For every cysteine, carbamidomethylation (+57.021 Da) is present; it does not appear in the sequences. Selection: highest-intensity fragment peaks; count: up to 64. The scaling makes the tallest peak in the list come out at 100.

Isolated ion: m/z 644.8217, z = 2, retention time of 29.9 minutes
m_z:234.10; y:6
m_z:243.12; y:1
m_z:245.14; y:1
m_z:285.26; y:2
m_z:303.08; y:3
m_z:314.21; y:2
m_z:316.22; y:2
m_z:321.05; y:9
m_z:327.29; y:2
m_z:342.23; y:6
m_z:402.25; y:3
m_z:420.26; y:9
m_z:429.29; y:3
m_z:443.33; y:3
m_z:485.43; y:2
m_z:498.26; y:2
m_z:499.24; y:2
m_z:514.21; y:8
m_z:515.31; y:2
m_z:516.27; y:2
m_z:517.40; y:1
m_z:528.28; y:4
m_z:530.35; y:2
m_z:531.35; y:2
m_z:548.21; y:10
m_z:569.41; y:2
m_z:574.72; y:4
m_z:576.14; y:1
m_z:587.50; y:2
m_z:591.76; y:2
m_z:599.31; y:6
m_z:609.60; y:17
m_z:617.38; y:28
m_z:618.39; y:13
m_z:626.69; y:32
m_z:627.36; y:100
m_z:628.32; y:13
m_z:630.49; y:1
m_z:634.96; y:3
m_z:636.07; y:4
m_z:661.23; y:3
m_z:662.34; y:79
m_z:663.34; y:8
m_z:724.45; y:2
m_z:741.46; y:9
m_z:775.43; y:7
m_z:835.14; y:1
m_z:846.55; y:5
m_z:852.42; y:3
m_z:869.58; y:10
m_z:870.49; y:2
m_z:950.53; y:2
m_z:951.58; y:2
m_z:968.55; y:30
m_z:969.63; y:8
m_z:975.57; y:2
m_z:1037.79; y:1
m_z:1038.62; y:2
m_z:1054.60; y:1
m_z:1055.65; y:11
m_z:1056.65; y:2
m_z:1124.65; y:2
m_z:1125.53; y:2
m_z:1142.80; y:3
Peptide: VVDEAINQVSSQ - 0.99
Modified residues: none
Calculated monoisotopic mass: 1287.6307 Da
Error: -1.4 ppm
Bond coverage: 8 of 11
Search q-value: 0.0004
Protein: Flagellin (hag, P02968)
Order not fixed by the main ion series: V1-E4
Peaks accounted for: y2 234.10, y3-H2O 303.08, y3 321.05, y4-H2O 402.25, y4 420.26, b4 443.33, b5 514.21, b5+i 515.31, y5 548.21, a6 599.31, b6 627.36, b6+i 628.32, parent-H2O^2 636.07, y6 662.34, y6+i 663.34, b7 741.46, y7 775.43, y8 846.55, b8-NH3 852.42, b8 869.58, b8+i 870.49, b9 968.55, b9+i 969.63, b10-NH3 1038.62, b10 1055.65, b10+i 1056.65, b11 1142.80

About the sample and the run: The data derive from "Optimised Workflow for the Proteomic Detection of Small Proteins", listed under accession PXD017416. The sample was taken from Bacillus subtilis subsp. subtilis str. 168. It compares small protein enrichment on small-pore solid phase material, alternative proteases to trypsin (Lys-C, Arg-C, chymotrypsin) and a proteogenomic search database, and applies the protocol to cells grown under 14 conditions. Sample details: strain: 168 trp+; material: cells (intracellular proteins); extract: Lys-C digest; method: LTQ Orbitrap Elite, CID. Protein cleavage by trypsin. Fragmentation was carried out by CID. Fragment tolerance: 0.5 m/z.